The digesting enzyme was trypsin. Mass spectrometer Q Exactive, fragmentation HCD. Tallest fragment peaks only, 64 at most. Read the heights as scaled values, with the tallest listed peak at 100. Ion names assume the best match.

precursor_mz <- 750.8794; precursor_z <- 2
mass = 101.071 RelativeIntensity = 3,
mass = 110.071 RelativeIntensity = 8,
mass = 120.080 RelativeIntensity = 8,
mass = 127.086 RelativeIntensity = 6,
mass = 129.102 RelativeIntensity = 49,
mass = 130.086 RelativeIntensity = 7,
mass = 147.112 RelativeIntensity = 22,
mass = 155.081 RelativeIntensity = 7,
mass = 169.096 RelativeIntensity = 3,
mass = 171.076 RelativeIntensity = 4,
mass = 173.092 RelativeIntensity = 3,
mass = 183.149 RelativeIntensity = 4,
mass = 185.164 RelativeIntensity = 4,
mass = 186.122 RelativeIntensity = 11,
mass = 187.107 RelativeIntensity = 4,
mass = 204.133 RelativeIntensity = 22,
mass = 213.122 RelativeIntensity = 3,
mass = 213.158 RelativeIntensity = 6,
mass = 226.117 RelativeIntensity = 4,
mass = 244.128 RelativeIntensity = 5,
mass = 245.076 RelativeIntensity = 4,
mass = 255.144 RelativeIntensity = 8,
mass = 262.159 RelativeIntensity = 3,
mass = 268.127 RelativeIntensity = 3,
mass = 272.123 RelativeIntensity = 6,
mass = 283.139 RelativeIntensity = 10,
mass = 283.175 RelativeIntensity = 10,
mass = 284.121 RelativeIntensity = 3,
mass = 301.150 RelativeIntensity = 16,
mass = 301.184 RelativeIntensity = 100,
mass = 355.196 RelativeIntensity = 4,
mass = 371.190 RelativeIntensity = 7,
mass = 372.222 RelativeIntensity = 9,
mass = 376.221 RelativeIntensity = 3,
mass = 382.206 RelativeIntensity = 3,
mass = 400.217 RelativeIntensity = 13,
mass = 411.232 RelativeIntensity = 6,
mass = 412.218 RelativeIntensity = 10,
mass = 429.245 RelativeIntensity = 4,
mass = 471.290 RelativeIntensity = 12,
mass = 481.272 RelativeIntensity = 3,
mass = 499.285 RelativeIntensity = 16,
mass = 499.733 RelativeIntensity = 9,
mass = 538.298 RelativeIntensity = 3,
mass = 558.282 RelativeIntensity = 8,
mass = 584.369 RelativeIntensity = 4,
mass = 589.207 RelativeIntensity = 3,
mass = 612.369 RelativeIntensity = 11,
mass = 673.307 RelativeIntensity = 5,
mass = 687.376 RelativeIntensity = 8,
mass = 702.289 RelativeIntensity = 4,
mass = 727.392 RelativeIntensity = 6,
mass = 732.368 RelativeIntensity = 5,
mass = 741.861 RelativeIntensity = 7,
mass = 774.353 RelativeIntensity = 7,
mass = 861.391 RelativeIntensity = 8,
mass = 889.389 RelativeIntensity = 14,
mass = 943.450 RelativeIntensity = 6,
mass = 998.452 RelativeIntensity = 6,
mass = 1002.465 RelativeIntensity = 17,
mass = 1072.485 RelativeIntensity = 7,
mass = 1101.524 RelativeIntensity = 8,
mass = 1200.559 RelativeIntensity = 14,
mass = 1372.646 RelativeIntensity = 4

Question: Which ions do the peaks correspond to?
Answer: y1 (147.11); y2 (204.13); y3 (301.18); y4 (429.25); y5 (558.28); y6 (673.31); y7 (774.35); y8 (889.39); y9 (1002.47); y10 (1101.52); y13 (1372.65); b2 (186.12); b3 (301.15); b4 (400.22); b5 (499.29); b6 (612.37); b7 (727.39); b9 (943.45); b10 (1072.49); b11 (1200.56); y1-18 (129.10); y1-17 (130.09); y2-17 (187.11); y3-18 (283.18); y4-18 (411.23); y4-17 (412.22); b2-17 (169.10); b3-18 (283.14); b3-17 (284.12); b4-18 (382.21); b5-18 (481.27); b7-18^2+ (355.20); a4 (372.22); a5 (471.29); a6 (584.37); prec-18^2+ (741.86); int PG-28 (127.09); int PG (155.08); int VI-28 (185.16); int VI (213.16); int QP (226.12); int DE (245.08); int GDV (272.12); int GDVV (371.19); Imm-Q (101.07)

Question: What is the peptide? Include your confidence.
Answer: KGDVVIDTDEQPGK [almost certain]

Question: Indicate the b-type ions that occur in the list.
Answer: b2, b3, b4, b5, b6, b7, b9, b10 and b11.

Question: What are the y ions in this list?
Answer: y1, y2, y3, y4, y5, y6, y7, y8, y9, y10 and y13.

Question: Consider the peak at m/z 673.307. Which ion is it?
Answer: The peak at m/z 673.307 comes from y6, that is, the last 6 residues (DEQPGK), charge 1+.